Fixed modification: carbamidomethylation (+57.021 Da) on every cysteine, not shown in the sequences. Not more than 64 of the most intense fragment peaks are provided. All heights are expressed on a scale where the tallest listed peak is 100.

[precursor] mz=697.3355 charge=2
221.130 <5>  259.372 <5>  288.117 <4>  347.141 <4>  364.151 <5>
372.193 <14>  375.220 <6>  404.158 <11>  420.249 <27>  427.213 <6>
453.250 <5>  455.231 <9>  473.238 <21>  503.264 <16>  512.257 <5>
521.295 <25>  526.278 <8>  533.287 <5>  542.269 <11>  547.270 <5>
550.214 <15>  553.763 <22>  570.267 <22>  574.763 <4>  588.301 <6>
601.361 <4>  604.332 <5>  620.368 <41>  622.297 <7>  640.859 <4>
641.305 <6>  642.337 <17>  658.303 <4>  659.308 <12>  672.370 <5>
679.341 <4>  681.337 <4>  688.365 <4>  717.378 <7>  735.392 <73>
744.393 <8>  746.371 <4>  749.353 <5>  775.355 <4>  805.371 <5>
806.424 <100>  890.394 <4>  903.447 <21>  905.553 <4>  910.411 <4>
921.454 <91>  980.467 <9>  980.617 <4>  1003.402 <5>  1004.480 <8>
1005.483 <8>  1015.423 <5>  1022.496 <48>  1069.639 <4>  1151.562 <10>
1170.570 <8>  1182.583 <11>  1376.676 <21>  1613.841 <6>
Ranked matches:
1. [Gln->pyro-Glu]-QLFTDADVTTATK (fairly confident)
Modifications: cyclisation to pyroglutamate on the N-terminus | Elemental formula: C61H96N14O23 | Mass error: -14.9 ppm | Bond coverage: 7 of 12 | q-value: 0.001 | Stretches of unproven order: Q1-F3, T10-K13
What each peak is: y8 = 806.424, y9 = 921.454, y7 = 735.392, y10 = 1022.496, y6 = 620.368, y4 = 420.249, y5 = 521.295, b5-H2O = 570.267, y9-H2O = 903.447, b4 = 473.238, b3 = 372.193, b6 = 659.308, y11-H2O = 1151.562, b4-H2O = 455.231, y10-NH3 = 1005.483, y10-H2O = 1004.480, y7-H2O = 717.378, b6-H2O = 641.305, int. FTD = 364.151

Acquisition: Source species: Phytophthora nicotianae. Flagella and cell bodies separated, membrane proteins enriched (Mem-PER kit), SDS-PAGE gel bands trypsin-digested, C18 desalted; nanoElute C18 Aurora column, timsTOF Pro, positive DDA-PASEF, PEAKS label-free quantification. Recorded for this sample: material: zoospore cell body membrane fraction; time: zoospore stage; medium: V8 liquid medium, then 2% water agar for 7 days, zoospores released in water; extract: membrane-enriched (Mem-PER), SDS-PAGE gel band in-gel tryptic digest. The proteins had been digested by trypsin. Acquisition instrument: timsTOF Pro.